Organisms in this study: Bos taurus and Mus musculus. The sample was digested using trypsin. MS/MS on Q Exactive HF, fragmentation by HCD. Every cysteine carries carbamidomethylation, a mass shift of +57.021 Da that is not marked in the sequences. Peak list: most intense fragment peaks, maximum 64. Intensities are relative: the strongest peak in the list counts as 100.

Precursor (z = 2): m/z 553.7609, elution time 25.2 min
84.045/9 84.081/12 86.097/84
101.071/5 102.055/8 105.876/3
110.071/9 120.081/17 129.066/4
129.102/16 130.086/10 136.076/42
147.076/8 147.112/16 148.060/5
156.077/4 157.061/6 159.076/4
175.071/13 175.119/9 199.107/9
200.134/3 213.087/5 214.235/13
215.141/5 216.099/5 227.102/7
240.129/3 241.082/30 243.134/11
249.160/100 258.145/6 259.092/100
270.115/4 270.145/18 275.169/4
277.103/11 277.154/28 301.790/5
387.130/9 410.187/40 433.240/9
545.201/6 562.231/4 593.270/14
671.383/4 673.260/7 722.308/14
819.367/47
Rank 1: SSLPECSAQK 0.99
Modified residues: only the fixed ones
Formula: C44H75N13O18S
Monoisotopic mass: 1105.5074 Da
Mass error: -0.1 ppm
Backbone bonds with an ion: 7 of 9
Protein match: MKIAA0670 protein (Acin1, Q80TU6)
Protein's organism: Mus musculus
Neutral mass: 1105.507 Da
Stretches of unproven order: S7-A8
Interpreted peaks: imm. E-H2O 84.045; imm. K-NH3 84.081; imm. L/I 86.097; imm. Q 101.071; imm. E 102.055; y_1-H2O 129.102; y_1-NH3 130.086; a_2 147.076; y_1 147.112; b_2-H2O 157.061; b_2 175.071; y_2-NH3 258.145; b_3-H2O 270.145; y_2 275.169; internal PEC 387.130; y_7++ 410.187; y_4 433.240; internal PECSA 545.201; y_5 593.270; internal PECSAQ 673.260; y_6 722.308; y_7 819.367